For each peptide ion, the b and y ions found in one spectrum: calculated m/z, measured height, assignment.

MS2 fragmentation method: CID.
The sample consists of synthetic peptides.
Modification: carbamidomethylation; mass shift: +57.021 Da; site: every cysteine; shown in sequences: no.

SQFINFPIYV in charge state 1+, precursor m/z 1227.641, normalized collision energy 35
363.166	22	b(3)
394.234	1	y(3)
476.250	19	b(4)
491.286	461	y(4)
590.293	65	b(5)
638.355	255	y(5)
737.362	999	b(6)
752.398	202	y(6)
834.414	45	b(7)
865.482	52	y(7)
947.499	442	b(8)
1012.550	127	y(8)
1110.562	895	b(9)

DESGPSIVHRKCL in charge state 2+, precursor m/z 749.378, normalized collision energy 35
245.077	14	b(2)
292.133	55	y(2)
332.109	6	b(3)
389.130	12	b(4)
420.228	53	y(3)
463.274	37	y(7)++
486.183	18	b(5)
506.790	34	y(8)++
539.767	23	b(10)++
555.316	183	y(9)++
573.215	26	b(6)
576.329	310	y(4)
583.827	300	y(10)++
603.815	248	b(11)++
627.343	785	y(11)++
683.830	243	b(12)++
686.299	45	b(7)
691.864	999	y(12)++
713.388	509	y(5)
785.368	28	b(8)
812.456	570	y(6)
922.427	135	b(9)
925.540	105	y(7)
1012.572	48	y(8)
1078.528	100	b(10)
1109.625	82	y(9)
1166.646	28	y(10)
1206.623	79	b(11)
1253.678	22	y(11)

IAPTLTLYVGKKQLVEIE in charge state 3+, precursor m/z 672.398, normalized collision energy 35
261.145	3	y(2)
282.181	1	b(3)
383.229	1	b(4)
390.187	1	y(3)
489.255	3	y(4)
496.313	4	b(5)
522.308	3	y(9)++
571.843	2	y(10)++
597.361	3	b(6)
602.340	6	y(5)
643.398	1	b(12)++
653.374	3	y(11)++
707.427	1	b(13)++
709.916	8	y(12)++
730.398	1	y(6)
760.440	37	y(13)++
763.969	5	b(14)++
813.503	10	b(15)++
816.982	28	y(14)++
858.493	2	y(7)
867.506	26	y(15)++
873.508	8	b(8)
878.024	17	b(16)++
916.032	999	y(16)++
934.566	38	b(17)++
951.551	48	y(17)++
972.576	1	b(9)
1029.598	1	b(10)
1305.741	1	y(11)

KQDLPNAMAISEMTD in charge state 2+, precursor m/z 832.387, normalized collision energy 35
235.092	12	y(2)
257.161	10	b(2)
366.133	82	y(3)
372.188	35	b(3)
384.206	3	b(7)++
485.245	391	b(9)++
485.272	391	b(4)
495.176	27	y(4)
541.787	21	b(10)++
582.208	285	y(5)
582.325	285	b(5)
585.303	22	b(11)++
649.824	136	b(12)++
695.292	184	y(6)
696.367	105	b(6)
715.344	202	b(13)++
765.868	791	b(14)++
766.329	791	y(7)
767.405	289	b(7)
897.369	134	y(8)
898.445	442	b(8)
968.406	48	y(9)
969.482	332	b(9)
1082.449	999	y(10)
1082.566	999	b(10)
1169.598	120	b(11)
1179.502	643	y(11)
1292.586	40	y(12)
1298.641	188	b(12)
1407.613	18	y(13)
1429.681	119	b(13)
1530.729	1	b(14)
1535.672	2	y(14)

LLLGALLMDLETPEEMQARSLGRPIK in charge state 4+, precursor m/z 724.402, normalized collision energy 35
227.175	59	b(2)
228.490	12	y(6)+++
257.179	1	y(4)++
257.501	1	y(7)+++
309.535	1	y(8)+++
333.214	1	y(9)+++
340.259	19	b(3)
342.232	2	y(6)++
357.250	2	y(3)
375.900	1	y(10)+++
397.281	8	b(4)
462.594	3	y(12)+++
468.318	51	b(5)
499.317	3	y(9)++
505.608	2	y(13)+++
513.351	1	y(4)
537.959	62	y(14)+++
563.346	8	y(10)++
570.372	6	y(5)
571.642	81	y(15)+++
581.402	56	b(6)
614.656	11	y(16)+++
628.866	13	y(11)++
683.456	18	y(6)
690.693	63	y(18)+++
693.388	13	y(12)++
694.486	70	b(7)
734.373	32	y(19)+++
757.909	15	y(13)++
770.488	9	y(7)
772.068	211	y(20)+++
806.435	243	y(14)++
809.763	164	y(21)+++
825.527	23	b(8)
833.442	120	y(22)+++
846.785	61	b(23)+++
856.959	137	y(15)++
890.144	999	y(24)+++
916.831	25	b(25)+++
921.481	100	y(16)++
926.589	4	y(8)
927.838	98	y(25)+++
940.554	26	b(9)
978.023	36	y(17)++
997.627	3	y(9)
1035.536	45	y(18)++
1053.638	10	b(10)
1101.056	42	y(19)++
1106.571	2	b(20)++
1125.685	1	y(10)
1157.598	5	y(20)++
1163.113	1	b(21)++
1182.680	15	b(11)
1214.140	2	y(21)++
1249.659	1	y(22)++
1256.726	1	y(11)
1283.728	6	b(12)
1318.201	1	b(24)++
1380.781	1	b(13)
1385.768	1	y(12)
1611.864	1	y(14)

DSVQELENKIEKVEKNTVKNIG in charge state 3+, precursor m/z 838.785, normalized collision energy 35
302.135	18	b(3)
303.166	28	y(3)
316.192	16	y(6)++
373.214	7	y(7)++
430.193	28	b(4)
431.261	129	y(4)
437.261	32	y(8)++
522.254	53	b(9)++
530.330	52	y(5)
551.317	41	y(10)++
559.236	106	b(5)
615.364	137	y(11)++
631.377	78	y(6)
643.317	44	b(11)++
672.320	99	b(6)
679.886	50	y(12)++
707.365	161	b(12)++
736.428	139	y(13)++
745.420	205	y(7)
756.899	154	b(13)++
800.475	615	y(14)++
801.362	567	b(7)
821.420	704	b(14)++
857.497	140	y(15)++
873.515	127	y(8)
885.468	276	b(15)++
915.405	48	b(8)
922.018	129	y(16)++
942.489	155	b(16)++
978.560	374	y(17)++
993.013	92	b(17)++
1002.558	166	y(9)
1042.547	999	b(18)++
1043.081	999	y(18)++
1043.500	533	b(9)
1101.626	86	y(10)
1106.595	944	b(19)++
1107.110	944	y(19)++
1156.584	209	b(10)
1156.645	209	y(20)++
1163.616	97	b(20)++
1229.721	32	y(11)
1285.627	179	b(11)
1358.764	18	y(12)
1413.722	46	b(12)
1471.848	5	y(13)
1512.790	19	b(13)
1599.943	2	y(14)
1641.833	14	b(14)
1713.986	1	y(15)
1769.928	3	b(15)
1883.971	1	b(16)